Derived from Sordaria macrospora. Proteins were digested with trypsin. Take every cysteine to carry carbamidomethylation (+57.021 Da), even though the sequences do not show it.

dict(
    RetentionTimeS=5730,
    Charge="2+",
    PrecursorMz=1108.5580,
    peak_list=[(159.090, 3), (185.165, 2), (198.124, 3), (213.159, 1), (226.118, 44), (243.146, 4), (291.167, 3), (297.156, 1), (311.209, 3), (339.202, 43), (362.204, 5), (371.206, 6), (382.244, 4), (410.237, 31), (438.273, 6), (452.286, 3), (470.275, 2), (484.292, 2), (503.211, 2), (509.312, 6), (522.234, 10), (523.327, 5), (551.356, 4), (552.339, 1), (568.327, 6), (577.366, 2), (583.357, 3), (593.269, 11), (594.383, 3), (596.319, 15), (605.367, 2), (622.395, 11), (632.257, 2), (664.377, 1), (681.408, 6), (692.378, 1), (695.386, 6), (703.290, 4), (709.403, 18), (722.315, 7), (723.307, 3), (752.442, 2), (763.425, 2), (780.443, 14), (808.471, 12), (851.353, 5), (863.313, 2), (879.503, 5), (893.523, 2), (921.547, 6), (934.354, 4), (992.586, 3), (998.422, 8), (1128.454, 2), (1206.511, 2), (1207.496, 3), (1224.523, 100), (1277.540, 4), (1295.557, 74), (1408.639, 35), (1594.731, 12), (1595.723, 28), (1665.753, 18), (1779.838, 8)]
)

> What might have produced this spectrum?
VLPQLAWLAPEFEEACAGSK (99%)

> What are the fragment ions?
imm(W) at 159.090 | a2 at 185.165 | int(PQ-CO) at 198.124 | b2 at 213.159 | int(PQ) at 226.118 | y3 at 291.167 | int(LPQ) at 339.202 | y4 at 362.204 | int(LAW) at 371.206 | int(PQLA) at 410.237 | b4 at 438.273 | int(LPQL) at 452.286 | int(LAWL) at 484.292 | int(PEFE) at 503.211 | y5 at 522.234 | b5 at 551.356 | y6 at 593.269 | int(PQLAW) at 596.319 | b6-NH3 at 605.367 | b6 at 622.395 | int(PEFEE) at 632.257 | int(PEFEEA) at 703.290 | int(PQLAWL) at 709.403 | y7 at 722.315 | b7 at 808.471 | y8 at 851.353 | b8 at 921.547 | b9 at 992.586 | y9 at 998.422 | y11-H2O at 1206.511 | y11-NH3 at 1207.496 | y11 at 1224.523 | y12-H2O at 1277.540 | y12 at 1295.557 | y13 at 1408.639 | y14 at 1594.731 | y15 at 1665.753

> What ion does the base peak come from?
The ion at m/z 1224.523 is y11, corresponding to the last 11 residues (PEFEEACAGSK), charge 1+.